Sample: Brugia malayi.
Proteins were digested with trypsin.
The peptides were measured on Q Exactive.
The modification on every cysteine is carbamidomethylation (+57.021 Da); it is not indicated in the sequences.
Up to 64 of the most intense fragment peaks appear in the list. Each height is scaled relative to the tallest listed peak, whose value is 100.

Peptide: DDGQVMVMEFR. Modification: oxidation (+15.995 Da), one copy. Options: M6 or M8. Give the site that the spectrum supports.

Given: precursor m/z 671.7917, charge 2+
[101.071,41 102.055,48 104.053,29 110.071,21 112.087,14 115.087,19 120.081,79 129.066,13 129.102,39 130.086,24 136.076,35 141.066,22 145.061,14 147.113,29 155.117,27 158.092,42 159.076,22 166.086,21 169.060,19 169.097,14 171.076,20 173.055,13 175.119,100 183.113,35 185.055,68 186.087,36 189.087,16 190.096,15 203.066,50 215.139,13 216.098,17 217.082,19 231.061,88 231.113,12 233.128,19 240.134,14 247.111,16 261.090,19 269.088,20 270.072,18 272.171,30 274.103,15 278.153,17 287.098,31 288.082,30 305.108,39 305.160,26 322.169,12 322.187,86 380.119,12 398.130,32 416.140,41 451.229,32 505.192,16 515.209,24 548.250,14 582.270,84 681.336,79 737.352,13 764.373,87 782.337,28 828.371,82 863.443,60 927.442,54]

site: M6 | peptide: DDGQVM(ox)VMEFR. Ion evidence (y(4) at 582.270 and y(5) at 681.336) fits M6, not M8.

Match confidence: 0.99
Marked peaks: 175.119: y(1); 231.061: b(2); 764.373: y(6)-CH4SO; 322.187: y(2); 582.270: y(4); 828.371: y(6); 681.336: y(5); 120.081: Imm-F; 863.443: y(7)-CH4SO; 927.442: y(7); 203.066: a(2); 102.055: Imm-E; 158.092: y(1)-NH3; 101.071: Imm-Q; 416.140: b(4); 186.087: int GQ; 451.229: y(3); 398.130: b(4)-H2O; 288.082: b(3); 104.053: Imm-M; 305.160: y(2)-NH3; 515.209: b(5); 261.090: int ME; 270.072: b(3)-H2O; 247.111: int VM(ox); 112.087: Imm-R-NH3; 548.250: y(9)-NH3++; 145.061: int DG-CO; 173.055: int DG